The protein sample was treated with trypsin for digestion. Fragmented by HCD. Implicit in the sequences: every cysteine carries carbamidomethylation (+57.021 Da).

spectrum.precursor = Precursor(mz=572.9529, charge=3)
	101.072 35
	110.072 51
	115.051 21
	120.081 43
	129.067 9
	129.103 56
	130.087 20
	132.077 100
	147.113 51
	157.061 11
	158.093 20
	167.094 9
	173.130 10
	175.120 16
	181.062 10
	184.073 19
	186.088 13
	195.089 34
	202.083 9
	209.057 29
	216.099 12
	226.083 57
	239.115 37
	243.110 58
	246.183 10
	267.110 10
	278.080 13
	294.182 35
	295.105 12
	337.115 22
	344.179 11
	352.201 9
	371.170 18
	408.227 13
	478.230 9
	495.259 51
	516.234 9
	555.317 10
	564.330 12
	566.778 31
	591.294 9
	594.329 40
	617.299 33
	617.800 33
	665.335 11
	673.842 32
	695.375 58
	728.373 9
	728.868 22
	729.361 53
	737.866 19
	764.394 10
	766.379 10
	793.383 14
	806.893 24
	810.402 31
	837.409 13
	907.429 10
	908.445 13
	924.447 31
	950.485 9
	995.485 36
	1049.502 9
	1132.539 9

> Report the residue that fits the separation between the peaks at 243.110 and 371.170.
For a gap of 128.060, the match is glutamine (Q), with residue mass 128.059.

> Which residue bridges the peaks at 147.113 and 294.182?
Here the gap is 147.069, a match for phenylalanine (F) with its residue mass of 147.068.

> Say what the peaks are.
| m/z | ion |
|---|---|
| 695.375 | y6 |
| 243.110 | b2 |
| 226.083 | b2-NH3 |
| 129.103 | y1-H2O |
| 729.361 | y13-NH3^2+ |
| 110.072 | imm(H) |
| 147.113 | y1 |
| 495.259 | y4 |
| 120.081 | imm(F) |
| 594.329 | y5 |
| 239.115 | int. TH |
| 995.485 | y9 |
| 101.072 | imm(Q) |
| 294.182 | y2 |
| 617.800 | y11^2+ M+1 |
| 617.299 | y11^2+ |
| 673.842 | y12^2+ |
| 924.447 | y8 |
| 810.402 | y7 |
| 566.778 | y10^2+ |
| 728.868 | y13-H2O^2+ |
| 130.087 | y1-NH3 |
| 158.093 | int. AN-CO |
| 737.866 | y13^2+ |
| 184.073 | int. SN-H2O |
| 371.170 | b3 |
| 186.088 | int. AN |
| 408.227 | y3 |
| 665.335 | y12-NH3^2+ |
| 478.230 | y4-NH3 |
| 202.083 | int. SN |
| 1132.539 | y10 |
| 352.201 | int. ITH |

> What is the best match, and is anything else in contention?
- NQQITHANN[Deamidated]TVSNFK: firm, 98%

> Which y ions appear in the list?
y1, y2, y3, y4, y5, y6, y7, y8, y9, y10, y11, y12 and y13.

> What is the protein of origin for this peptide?
Heat shock protein 105 kDa (HSPH1, Q92598), residues 54 to 68.

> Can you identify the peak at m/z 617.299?
That's y11^2+ at m/z 617.299, in other words the last 11 residues (THANNTVSNFK), charge 2+.

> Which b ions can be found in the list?
b2 and b3.